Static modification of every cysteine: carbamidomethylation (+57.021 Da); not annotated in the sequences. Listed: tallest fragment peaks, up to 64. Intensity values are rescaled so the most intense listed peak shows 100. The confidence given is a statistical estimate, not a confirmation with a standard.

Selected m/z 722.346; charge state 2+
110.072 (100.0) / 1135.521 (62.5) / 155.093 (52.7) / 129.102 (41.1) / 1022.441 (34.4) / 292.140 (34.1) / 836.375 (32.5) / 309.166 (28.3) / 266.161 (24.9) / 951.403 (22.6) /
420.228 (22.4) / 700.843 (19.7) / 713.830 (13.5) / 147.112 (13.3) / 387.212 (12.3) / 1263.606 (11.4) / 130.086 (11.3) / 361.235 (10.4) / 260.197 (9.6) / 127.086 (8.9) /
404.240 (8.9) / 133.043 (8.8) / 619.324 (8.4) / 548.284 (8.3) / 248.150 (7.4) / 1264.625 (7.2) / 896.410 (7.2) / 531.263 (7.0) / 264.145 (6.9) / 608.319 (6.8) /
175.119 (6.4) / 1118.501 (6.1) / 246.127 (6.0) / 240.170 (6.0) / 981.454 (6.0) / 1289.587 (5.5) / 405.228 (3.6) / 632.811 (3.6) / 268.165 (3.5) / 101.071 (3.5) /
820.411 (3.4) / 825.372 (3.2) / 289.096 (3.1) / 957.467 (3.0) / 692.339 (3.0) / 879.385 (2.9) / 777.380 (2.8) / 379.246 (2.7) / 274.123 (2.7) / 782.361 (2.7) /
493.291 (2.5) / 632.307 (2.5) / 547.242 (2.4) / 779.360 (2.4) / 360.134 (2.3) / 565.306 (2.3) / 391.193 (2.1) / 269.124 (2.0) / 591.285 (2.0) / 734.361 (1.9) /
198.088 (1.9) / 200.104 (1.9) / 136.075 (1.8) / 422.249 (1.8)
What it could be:
  HK[Carbamyl]LADGCAQCLK, probability 0.75
  [Carbamyl]-HKLADGCAQCLK, probability 0.10
Precursor neutral mass: 1442.677 Da
Fragment matches (first sequence):
m/z 101.071: imm(Q)
m/z 110.072: imm(H)
m/z 129.102: y1-18
m/z 130.086: y1-17
m/z 133.043: imm(C(cam))
m/z 147.112: y1
m/z 200.104: int AQ
m/z 246.127: int CL-28
m/z 260.197: y2
m/z 274.123: int CL
m/z 289.096: int QC
m/z 292.140: b2-17
m/z 309.166: b2
m/z 360.134: int CAQ
m/z 404.240: b3-18
m/z 405.228: b3-17
m/z 420.228: y3
m/z 422.249: b3
m/z 493.291: b4
m/z 531.263: y4-17
m/z 548.284: y4
m/z 591.285: b5-17
m/z 608.319: b5
m/z 619.324: y5
m/z 713.830: prec-17^2
m/z 779.360: y6
m/z 825.372: b7
m/z 836.375: y7
m/z 879.385: b8-17
m/z 896.410: b8
m/z 951.403: y8
m/z 1022.441: y9
m/z 1118.501: y10-17
m/z 1135.521: y10
m/z 1289.587: y11-17

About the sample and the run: The origin of the sample is Dreissena polymorpha. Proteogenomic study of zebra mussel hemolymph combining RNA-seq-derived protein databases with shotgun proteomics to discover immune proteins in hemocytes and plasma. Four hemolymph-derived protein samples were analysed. The sample was digested using trypsin. The instrument used was Q Exactive.